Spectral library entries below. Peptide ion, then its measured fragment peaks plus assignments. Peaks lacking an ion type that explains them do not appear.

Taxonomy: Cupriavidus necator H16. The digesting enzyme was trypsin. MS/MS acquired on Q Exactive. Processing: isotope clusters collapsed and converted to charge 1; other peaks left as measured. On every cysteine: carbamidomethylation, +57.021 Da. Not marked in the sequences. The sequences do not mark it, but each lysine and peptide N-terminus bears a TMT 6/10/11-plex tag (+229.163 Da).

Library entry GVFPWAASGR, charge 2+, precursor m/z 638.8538
112.088 5 imm. R-NH3
120.082 12 imm. F
158.093 9 y1-NH3
159.092 6 imm. W
175.120 16 y1
215.114 4 y2-NH3
230.171 47 cleaved tag
232.141 2 y2
259.198 3 a1
287.193 11 b1
302.148 4 y3-NH3
355.178 5 PWA internal
358.267 11 a2
386.261 17 b2
390.212 3 y4
426.215 3 PWAA internal
505.334 5 a3
533.330 23 b3
629.852 3 parent-H2O(2+)
630.385 6 b4
647.325 2 y6
727.353 2 y7-NH3
744.379 13 y7
788.469 5 a5
816.462 9 b5
887.502 8 b6
891.449 9 y8
990.516 2 y9
1276.702 100 parent
Probability correct: 99%